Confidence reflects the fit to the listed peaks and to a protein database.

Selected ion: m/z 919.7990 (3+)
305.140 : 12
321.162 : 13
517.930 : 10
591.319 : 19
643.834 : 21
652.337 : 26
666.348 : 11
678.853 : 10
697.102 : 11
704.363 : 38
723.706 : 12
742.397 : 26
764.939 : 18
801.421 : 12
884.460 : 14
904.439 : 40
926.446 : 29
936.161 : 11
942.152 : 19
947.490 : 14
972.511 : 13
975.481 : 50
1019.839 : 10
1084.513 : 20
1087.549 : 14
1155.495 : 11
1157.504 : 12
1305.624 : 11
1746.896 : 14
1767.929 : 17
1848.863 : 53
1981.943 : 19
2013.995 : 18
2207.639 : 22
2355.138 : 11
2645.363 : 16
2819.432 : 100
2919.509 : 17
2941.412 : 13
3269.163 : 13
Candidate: TITSPEIMVDVLDGPTLAEANPSTASK
ID confidence: 0.90
Not ruled out: none close
Mods: none
Theoretical neutral mass: 2756.3790 Da
Share of listed intensity explained: 26%
Bonds covered: 8 of 26
Precursor neutral mass: 2756.375 Da
Residues whose order the peaks leave open: T1-S4, P5-I7, M8-V9, V11-G14, P15-L17, E19-A20, N21-K27
Annotation: 643.834 (y13²⁺), 704.363 (y7), 742.397 (b7), 904.439 (y9), 972.511 (b9), 975.481 (y10), 1087.549 (b10), 2355.138 (y23)

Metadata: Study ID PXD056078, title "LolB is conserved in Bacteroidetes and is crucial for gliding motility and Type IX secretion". The sample was taken from Flavobacterium johnsoniae. Proteins were cut into peptides with trypsin. Acquisition was done on timsTOF Pro.